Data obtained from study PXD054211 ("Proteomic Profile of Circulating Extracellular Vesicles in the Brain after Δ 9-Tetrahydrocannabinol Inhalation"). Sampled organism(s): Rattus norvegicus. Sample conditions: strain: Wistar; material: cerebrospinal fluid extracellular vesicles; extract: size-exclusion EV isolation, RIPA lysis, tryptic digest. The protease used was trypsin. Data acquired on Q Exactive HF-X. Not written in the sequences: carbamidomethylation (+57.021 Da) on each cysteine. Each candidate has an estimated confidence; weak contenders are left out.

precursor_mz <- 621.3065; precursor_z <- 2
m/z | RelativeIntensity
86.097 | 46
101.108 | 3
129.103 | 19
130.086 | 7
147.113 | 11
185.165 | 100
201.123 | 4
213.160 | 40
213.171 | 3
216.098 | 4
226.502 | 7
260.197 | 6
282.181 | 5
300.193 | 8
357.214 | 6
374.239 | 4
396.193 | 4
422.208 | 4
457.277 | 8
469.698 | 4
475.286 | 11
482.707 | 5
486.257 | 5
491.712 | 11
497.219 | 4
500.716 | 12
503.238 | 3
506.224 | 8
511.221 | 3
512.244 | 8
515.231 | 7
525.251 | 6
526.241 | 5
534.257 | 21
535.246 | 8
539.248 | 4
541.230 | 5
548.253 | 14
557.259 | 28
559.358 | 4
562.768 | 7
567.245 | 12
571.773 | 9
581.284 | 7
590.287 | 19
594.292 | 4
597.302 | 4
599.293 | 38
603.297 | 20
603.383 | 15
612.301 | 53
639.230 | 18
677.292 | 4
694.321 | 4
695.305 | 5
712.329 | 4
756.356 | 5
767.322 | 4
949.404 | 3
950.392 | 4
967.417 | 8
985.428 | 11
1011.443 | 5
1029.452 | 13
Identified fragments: y1 (147.113), y2 (260.197), y3 (374.239), y4 (475.286), y5 (603.383), y6 (756.356), y9 (1029.452), y9(2+) (515.231), y10(2+) (571.773), b2 (213.160), b3 (300.193), b5 (486.257), b6 (639.230), b7 (767.322), b9(2+) (491.712), b10(2+) (548.253), y1-H2O (129.103), y1-NH3 (130.086), y3-NH3 (357.214), y4-H2O (457.277), y9-H2O (1011.443), y9-H2O(2+) (506.224), y10-H2O(2+) (562.768), b3-H2O (282.181), b9-H2O(2+) (482.707), b10-H2O(2+) (539.248), a2 (185.165), prec-H2O(2+) (612.301), LS internal (201.123), TN internal (216.098), imm(L/I) (86.097), imm(K) (101.108)
Assignment: VLSADDKTNIK + a calcium ion in place of two protons (+37.947 Da) (site open) (confidence 90%)
Neutral mass: 1240.598 Da